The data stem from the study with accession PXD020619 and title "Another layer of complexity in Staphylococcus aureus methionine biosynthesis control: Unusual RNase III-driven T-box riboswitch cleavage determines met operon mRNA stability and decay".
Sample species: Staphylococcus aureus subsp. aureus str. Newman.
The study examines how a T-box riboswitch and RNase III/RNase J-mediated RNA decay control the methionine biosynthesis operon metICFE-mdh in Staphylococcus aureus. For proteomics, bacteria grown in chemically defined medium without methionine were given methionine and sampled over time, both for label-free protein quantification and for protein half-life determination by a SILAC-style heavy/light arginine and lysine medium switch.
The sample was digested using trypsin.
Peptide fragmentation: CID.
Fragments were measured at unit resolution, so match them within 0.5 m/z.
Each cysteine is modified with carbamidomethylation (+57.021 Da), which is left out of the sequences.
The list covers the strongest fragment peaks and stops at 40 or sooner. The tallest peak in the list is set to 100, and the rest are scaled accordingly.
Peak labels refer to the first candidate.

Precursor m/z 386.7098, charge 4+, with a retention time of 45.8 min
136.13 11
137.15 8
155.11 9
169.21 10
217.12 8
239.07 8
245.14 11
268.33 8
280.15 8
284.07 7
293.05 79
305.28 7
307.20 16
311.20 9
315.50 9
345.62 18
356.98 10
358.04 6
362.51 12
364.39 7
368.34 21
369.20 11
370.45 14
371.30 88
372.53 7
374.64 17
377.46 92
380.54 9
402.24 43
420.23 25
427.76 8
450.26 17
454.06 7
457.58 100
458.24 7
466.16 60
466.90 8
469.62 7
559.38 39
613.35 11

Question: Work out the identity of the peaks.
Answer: y1 +K[Label:13C(6)15N(2)] = 155.11 | y2 +I = 268.33 | y5 +PGH = 559.38 | y5++ = 280.15 | y6++ +M = 345.62 | y7++ +I = 402.24 | y8++ +Q = 466.16 | b4 = 450.26 | b5 +Y = 613.35 | b5++ = 307.20 | b6++ +Q = 371.30 | b7++ +I = 427.76 | immonium Y = 136.13

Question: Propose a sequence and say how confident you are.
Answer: GR[Label:13C(6)15N(4)]EPYQIMPGHIK[Label:13C(6)15N(2)]
Match confidence: confident

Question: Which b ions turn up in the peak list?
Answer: b4, b5, b6 and b7.